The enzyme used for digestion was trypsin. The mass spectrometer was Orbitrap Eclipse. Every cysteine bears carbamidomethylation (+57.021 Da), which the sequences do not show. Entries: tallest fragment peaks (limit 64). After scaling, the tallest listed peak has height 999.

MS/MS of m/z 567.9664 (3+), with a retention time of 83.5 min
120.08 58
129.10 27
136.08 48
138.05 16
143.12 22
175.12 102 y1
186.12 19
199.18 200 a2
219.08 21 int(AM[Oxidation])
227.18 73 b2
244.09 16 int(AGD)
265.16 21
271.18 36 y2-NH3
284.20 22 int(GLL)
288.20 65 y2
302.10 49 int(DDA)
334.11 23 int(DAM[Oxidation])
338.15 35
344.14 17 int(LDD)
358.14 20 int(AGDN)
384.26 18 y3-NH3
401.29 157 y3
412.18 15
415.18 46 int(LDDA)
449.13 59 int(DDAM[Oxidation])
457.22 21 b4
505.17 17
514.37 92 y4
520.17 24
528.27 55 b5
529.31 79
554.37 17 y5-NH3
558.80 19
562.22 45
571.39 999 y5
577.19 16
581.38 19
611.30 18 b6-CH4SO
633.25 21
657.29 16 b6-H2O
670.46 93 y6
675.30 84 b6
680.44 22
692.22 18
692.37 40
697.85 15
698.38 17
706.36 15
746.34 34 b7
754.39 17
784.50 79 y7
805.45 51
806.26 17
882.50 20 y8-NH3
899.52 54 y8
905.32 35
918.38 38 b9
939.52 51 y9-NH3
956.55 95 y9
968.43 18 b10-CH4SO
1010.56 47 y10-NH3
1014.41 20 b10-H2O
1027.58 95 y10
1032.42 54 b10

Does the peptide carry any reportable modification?
Yes, oxidation on M6.

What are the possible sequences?
ILDDAM[Oxidation]AGDNVGLLLR
Estimated confidence: 0.99